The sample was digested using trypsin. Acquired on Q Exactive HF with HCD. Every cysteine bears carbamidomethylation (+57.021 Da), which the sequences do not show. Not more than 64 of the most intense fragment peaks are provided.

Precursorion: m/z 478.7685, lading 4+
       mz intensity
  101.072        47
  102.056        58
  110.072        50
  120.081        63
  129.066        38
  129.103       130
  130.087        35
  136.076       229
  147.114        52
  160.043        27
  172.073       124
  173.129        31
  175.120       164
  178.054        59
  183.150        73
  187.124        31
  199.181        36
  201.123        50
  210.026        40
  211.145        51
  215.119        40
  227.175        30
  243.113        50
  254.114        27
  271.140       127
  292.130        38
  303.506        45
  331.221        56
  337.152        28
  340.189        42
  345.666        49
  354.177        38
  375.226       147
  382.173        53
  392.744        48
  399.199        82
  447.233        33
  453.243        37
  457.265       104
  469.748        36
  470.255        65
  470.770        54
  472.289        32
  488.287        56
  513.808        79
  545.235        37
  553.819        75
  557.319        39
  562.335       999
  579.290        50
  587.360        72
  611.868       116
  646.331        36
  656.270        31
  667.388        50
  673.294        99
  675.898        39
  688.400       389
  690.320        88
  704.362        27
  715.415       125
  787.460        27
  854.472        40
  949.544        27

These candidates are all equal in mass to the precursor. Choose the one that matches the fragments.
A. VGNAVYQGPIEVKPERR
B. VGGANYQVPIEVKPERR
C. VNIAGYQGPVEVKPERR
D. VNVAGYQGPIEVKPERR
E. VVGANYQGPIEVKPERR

VGGANYQVPIEVKPERR, listed as B. The counts of b and y ions that match are 9 for A, 12 for B, 5 for C, 8 for D and 8 for E.

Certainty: confident
Peak assignments:
562.34: y9²⁺
136.08: immonium Y
175.12: y1
375.23: y9³⁺
129.10: a2
611.87: y10²⁺
457.27: y7²⁺
673.29: b7-NH3
690.32: b7
399.20: b5
513.81: y8²⁺
553.82: y9-NH3²⁺
183.15: int. PI-CO
102.06: immonium E
331.22: y2
382.17: b5-NH3
211.15: int. PI
392.74: y6²⁺
101.07: immonium Q
340.19: int. PIE
557.32: y4
675.90: y11²⁺
129.07: int. GA
292.13: int. YQ
545.24: b6-NH3